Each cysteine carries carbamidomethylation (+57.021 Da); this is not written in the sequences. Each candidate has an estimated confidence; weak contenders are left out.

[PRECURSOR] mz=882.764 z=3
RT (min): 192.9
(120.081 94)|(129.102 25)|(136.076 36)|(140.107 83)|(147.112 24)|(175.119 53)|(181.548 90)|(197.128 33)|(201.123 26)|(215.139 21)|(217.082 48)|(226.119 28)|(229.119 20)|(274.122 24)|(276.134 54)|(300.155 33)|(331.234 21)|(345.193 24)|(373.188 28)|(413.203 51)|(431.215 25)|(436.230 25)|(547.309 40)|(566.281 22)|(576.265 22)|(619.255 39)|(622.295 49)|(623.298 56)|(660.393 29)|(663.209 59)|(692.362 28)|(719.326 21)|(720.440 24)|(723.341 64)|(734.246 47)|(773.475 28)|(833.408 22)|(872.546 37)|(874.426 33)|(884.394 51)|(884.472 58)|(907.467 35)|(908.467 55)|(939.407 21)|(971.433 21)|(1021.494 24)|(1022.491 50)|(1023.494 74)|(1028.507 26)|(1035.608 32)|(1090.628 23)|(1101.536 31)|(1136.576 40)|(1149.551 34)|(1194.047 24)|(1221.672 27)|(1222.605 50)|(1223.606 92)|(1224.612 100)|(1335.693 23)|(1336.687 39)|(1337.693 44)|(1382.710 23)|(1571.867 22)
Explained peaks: y1+ +R at 175.119, y3+ +NF at 436.230, y5+ +GE at 622.295, y6+ +T at 723.341, y7+ +K(+56.03) at 907.467, y8+ +D at 1022.491, y10+ +SI at 1222.605, y11+ +I at 1335.693, b2+ +TD at 217.082, b4+ +IT at 431.215, b4-H2O+ at 413.203, b5-H2O+ at 576.265, int(PAG) at 226.119, int(AGF) at 276.134, int(PAGF) at 373.188, int(PAGFMD) at 619.255, immonium F at 120.081, immonium Y at 136.076
Putative peptide: TDITYPAGFMDVISIDK(+56.03)TGENFR
Estimated confidence: toss-up, 40%

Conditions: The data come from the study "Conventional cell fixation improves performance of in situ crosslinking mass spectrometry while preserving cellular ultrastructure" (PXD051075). Species in the dataset: Escherichia coli and Homo sapiens. Conditions of this sample: strain: A549; material: cells; treatment: no fixation; dose: 1 mM labeling reagent; time: 30 min labeling; medium: Ham's F-12K with 10% FBS. Digestion: trypsin. Peptides were fragmented with HCD and the spectra were recorded on Orbitrap Eclipse.